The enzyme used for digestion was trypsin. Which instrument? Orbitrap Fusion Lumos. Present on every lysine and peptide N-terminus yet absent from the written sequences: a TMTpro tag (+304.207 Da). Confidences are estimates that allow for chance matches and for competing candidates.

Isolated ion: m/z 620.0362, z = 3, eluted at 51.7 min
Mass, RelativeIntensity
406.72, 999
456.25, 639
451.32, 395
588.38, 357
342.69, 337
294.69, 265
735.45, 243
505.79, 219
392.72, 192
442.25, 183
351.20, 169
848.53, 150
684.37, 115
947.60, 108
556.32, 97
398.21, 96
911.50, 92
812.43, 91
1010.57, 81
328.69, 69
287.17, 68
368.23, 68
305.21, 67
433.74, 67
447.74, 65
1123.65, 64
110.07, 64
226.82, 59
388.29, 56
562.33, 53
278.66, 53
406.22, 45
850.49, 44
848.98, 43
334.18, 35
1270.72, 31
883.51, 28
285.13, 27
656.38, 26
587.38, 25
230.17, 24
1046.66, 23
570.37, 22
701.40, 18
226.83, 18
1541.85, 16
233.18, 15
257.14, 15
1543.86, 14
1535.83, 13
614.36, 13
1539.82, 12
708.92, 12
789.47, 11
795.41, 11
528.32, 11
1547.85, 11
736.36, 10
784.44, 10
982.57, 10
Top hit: HNQQVVLFHK (secure)
Mods: only the fixed ones
Molecular formula: C73[13C]14H138N20[15N]4O20
Matched intensity: 81%
Backbone bonds with an ion: 9 of 9
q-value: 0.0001
Matched peaks: 110.07 (imm(H)) | 257.14 (internal FH-CO) | 278.66 (b2++) | 285.13 (internal FH) | 294.69 (y2++) | 305.21 (whole tag) | 334.18 (b3-NH3++) | 342.69 (b3++) | 368.23 (y3++) | 398.21 (b4-NH3++) | 406.72 (b4++) | 447.74 (b5-NH3++) | 451.32 (y1) | 456.25 (b5++) | 505.79 (b6++) | 528.32 (a2) | 556.32 (b2) | 562.33 (b7++) | 570.37 (y2-H2O) | 588.38 (y2) | 614.36 (precursor-NH3+++) | 656.38 (a3) | 684.37 (b3) | 708.92 (y9++) | 735.45 (y3) | 784.44 (a4) | 795.41 (b4-NH3) | 812.43 (b4) | 848.53 (y4) | 883.51 (a5) | 911.50 (b5) | 947.60 (y5) | 982.57 (a6) | 1010.57 (b6) | 1046.66 (y6) | 1123.65 (b7) | 1270.72 (b8)